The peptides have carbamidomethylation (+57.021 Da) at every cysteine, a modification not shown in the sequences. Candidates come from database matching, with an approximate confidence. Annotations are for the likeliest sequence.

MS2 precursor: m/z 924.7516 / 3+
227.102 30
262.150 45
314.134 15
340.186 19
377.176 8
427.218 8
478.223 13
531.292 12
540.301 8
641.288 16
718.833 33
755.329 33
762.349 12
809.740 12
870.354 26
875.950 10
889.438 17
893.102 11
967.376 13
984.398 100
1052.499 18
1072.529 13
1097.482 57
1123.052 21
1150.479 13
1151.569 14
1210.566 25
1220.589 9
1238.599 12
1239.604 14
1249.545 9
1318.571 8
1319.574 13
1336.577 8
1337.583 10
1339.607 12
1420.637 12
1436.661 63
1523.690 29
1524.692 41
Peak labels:
262.150	y2
377.176	y3
478.223	y4
641.288	y5
755.329	y6
870.354	y7
984.398	y8
1097.482	y9
1210.566	y10
1339.607	y11
1436.661	y12
718.833	y12++
1523.690	y13
762.349	y13++
1150.479	b10
1249.545	b11
1336.577	b12
967.376	y8-NH3
531.292	b5-H3PO4
889.438	b9-H3PO4
1052.499	b10-H3PO4
1151.569	b11-H3PO4
1238.599	b12-H3PO4
1318.571	b12-H2O
227.102	internal PE
314.134	internal SPE
340.186	internal PEL
427.218	internal SPEL
1239.604	b12-H3PO4 M+1
1337.583	b12 M+1
1524.692	y13 M+1
Candidate: SKS(+79.97)FVGTAEYVSPELLNDNYTDSR
Chance of being right: 50%
Other possibilities: S(+79.97)KSFVGTAEYVSPELLNDNYTDSR [40%]; SKSFVGT(+79.97)AEYVSPELLNDNYTDSR [5%]
Neutral mass: 2771.233 Da

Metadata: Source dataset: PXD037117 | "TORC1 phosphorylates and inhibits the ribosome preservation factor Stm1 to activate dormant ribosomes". Species in the dataset: Saccharomyces cerevisiae and Homo sapiens. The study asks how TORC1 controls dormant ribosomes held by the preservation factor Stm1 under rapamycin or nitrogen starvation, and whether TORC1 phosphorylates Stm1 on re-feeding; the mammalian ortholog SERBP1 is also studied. Recorded for this sample: extract: phosphopeptides (Fe(III)-IMAC enrichment). Instrument = Orbitrap Fusion Lumos.